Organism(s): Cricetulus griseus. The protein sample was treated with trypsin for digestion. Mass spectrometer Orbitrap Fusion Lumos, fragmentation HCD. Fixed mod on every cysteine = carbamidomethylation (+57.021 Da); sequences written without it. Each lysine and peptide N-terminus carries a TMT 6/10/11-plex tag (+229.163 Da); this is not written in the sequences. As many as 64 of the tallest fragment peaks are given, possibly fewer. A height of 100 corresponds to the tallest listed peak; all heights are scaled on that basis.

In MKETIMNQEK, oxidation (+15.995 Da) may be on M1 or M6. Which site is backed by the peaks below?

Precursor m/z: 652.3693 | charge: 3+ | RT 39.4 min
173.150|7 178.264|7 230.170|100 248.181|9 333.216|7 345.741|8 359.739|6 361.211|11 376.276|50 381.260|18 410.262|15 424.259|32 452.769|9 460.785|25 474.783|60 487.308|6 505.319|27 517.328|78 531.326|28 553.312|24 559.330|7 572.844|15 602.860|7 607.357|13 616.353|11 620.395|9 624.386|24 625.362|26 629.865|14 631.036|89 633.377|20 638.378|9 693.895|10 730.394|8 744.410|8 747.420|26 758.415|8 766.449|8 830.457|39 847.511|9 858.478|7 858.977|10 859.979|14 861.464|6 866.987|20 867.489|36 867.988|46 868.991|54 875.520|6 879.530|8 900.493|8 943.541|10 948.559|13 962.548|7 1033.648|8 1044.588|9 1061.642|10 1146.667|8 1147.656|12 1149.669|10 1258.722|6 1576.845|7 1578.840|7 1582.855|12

Site: M6. Peptide: MKETIM[Oxidation]NQEK. Supporting ion data: b3++ at 424.259, b4++ at 474.783 and b5++ at 531.326. Fit: M6, not M1.

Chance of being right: 99%
Annotation: whole tag at 230.170; a1 at 333.216; b2++ at 359.739; b1 at 361.211; y1 at 376.276; b3++ at 424.259; b4++ at 474.783; y2-H2O at 487.308; y2 at 505.319; b5++ at 531.326; y3-NH3 at 616.353; precursor-CH4SO+++ at 631.036; y3 at 633.377; y4-NH3 at 730.394; y4 at 747.420; y5-CH4SO at 830.457; b3 at 847.511; y6-CH4SO at 943.541; b4 at 948.559; a5 at 1033.648; y7-CH4SO at 1044.588; b5 at 1061.642; b7-CH4SO at 1258.722